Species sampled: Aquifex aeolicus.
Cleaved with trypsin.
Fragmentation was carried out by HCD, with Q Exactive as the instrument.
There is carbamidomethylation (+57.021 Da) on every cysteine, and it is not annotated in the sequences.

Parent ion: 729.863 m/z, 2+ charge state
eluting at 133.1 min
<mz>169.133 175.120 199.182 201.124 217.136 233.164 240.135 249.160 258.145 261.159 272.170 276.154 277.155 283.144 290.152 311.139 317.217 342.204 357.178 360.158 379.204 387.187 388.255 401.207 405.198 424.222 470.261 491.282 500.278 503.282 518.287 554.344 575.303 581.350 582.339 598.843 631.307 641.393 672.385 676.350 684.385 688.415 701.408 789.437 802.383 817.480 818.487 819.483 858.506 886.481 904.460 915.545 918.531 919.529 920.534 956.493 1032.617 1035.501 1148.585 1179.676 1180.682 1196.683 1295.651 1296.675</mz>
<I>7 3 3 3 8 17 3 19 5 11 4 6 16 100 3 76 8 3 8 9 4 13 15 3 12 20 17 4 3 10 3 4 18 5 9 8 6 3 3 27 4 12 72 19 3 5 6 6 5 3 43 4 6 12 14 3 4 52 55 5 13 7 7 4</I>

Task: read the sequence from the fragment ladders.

The neutral mass calculated from the precursor m/z 729.863 and charge 2+ is 1457.711 Da.

Here is the y series, read from the C-terminus and starting from water plus a proton (19.018):
y2 276.154: +257.136 = a gap consistent with A + W, or E + K, or R + T
y3 405.198: +129.044 = E
y4 518.287: +113.089 = L/I
y5 575.303: +57.016 = G
y6 676.350: +101.047 = T
y7 789.437: +113.087 = L/I
y8 904.460: +115.023 = D
y9 1035.501: +131.041 = M
y10 1148.585: +113.084 = L/I
y11 1295.651: +147.066 = F
Gap between the last y ion and the whole peptide (MH+): 163.07 = Y

We read the b series from the N-terminus, starting from a proton (1.007):
b2 311.139: +310.132 = a gap consistent with F + Y
b3 424.222: +113.083 = L/I

Sequence with mass gaps: YFLMDLTGLE[257.136]. Any L could be I.

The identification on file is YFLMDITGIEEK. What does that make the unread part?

The gap of 257.136 is EK, calculated 257.138.
The peptide's calculated mass is 1457.711 Da.

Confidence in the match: high, 99%
Fragment annotation: 276.15: y2, 405.20: y3, 518.29: y4, 575.30: y5, 676.35: y6, 789.44: y7, 904.46: y8, 1035.50: y9, 1148.59: y10, 1295.65: y11, 311.14: b2, 424.22: b3, 258.15: y2-H2O, 387.19: y3-H2O, 283.14: a2, 233.16: internal FL-CO, 261.16: internal FL, 360.16: internal LMD